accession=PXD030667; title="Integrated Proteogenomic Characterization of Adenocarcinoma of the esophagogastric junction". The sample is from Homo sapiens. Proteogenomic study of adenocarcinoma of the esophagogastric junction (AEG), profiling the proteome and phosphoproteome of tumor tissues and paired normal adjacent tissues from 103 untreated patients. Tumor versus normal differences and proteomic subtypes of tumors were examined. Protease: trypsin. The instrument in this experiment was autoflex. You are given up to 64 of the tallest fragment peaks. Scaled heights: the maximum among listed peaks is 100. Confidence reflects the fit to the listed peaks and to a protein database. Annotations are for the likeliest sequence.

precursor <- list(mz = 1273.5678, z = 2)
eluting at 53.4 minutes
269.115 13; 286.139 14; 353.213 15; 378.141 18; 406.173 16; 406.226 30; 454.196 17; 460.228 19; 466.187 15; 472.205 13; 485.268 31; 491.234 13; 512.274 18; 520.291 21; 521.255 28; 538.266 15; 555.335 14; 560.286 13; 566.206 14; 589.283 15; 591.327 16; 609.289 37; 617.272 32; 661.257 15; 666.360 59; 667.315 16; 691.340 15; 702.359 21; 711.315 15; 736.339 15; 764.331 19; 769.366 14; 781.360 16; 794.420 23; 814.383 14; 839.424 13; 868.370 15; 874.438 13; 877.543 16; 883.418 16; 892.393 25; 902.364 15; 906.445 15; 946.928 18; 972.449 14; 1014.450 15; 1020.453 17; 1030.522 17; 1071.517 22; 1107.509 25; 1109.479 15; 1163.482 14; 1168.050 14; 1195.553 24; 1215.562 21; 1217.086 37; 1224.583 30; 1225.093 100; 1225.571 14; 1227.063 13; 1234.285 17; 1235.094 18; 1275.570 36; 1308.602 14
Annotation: y4 406.226 | y5 +D 521.255 | y10 1020.453 | y11 +S 1107.509 | b5 617.272 | b6 +F 764.331 | b7 +Q 892.393 | y8-18 814.383 | b6-98 666.360 | b7-98 794.420 | b12-18(2+) 711.315 | a6 736.339 | p-98(2+) 1224.583 | internal S(ph)PL 378.141
Proposed sequence: (pyro)-QKS(ph)PLFQFAEISSSTSHSDASTK [0.80] / anything else [0.20]